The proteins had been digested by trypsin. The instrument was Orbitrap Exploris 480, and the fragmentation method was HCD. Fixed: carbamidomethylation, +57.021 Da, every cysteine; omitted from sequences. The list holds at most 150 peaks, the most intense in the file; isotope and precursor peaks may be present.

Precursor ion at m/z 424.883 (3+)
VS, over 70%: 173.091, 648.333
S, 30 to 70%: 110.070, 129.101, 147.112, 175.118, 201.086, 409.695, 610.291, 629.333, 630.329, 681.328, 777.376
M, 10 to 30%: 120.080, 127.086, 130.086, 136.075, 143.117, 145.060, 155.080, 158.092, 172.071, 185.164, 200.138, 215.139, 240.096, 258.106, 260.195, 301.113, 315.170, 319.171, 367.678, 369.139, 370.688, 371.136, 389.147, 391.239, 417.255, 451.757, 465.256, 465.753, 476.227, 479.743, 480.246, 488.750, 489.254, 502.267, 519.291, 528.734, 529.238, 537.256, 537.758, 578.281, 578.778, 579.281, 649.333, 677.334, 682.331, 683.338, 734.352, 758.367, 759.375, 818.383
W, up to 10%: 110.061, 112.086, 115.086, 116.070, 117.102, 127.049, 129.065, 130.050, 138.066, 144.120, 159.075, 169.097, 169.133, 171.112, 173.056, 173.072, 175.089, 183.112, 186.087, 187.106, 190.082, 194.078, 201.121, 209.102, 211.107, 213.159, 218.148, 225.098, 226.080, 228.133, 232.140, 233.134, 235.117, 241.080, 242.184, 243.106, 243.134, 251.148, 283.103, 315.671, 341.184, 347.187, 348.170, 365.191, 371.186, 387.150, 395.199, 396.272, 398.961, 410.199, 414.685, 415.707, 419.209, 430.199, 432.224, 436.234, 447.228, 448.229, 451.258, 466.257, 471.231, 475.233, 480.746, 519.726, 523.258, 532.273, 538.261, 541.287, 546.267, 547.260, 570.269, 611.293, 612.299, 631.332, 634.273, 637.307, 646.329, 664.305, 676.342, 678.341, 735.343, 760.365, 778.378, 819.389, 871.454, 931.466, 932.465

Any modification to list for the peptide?
None to report.

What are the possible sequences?
VQNLHAYQSGR
Estimated confidence: secure, 99%
Other possibilities: none

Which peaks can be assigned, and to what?
110.070 is imm(H) | 112.086 is imm(R-NH3) | 136.075 is imm(Y) | 158.092 is y1-NH3 | 175.118 is y1 | 200.138 is a2 | 211.107 is b2-NH3 | 228.133 is b2 | 232.140 is y2 | 319.171 is y3 | 365.191 is internal NLH | 409.695 is y7++ | 410.199 is y7++ iso1 | 419.209 is parent-NH3+++ | 430.199 is y4-NH3 | 447.228 is y4 | 523.258 is y9++ | 578.281 is y10-H2O++ | 578.778 is y10-NH3++ | 579.281 is y10-NH3++ iso1 | 610.291 is y5 | 611.293 is y5 iso1 | 612.299 is y5 iso2 | 646.329 is b6-NH3 | 664.305 is y6-NH3 | 681.328 is y6 | 682.331 is y6 iso1 | 683.338 is y6 iso2 | 818.383 is y7 | 819.389 is y7 iso1 | 931.466 is y8 | 932.465 is y8 iso1

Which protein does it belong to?
Retinoic acid-induced protein 1 (RAI1, Q7Z5J4), residues 263 to 273.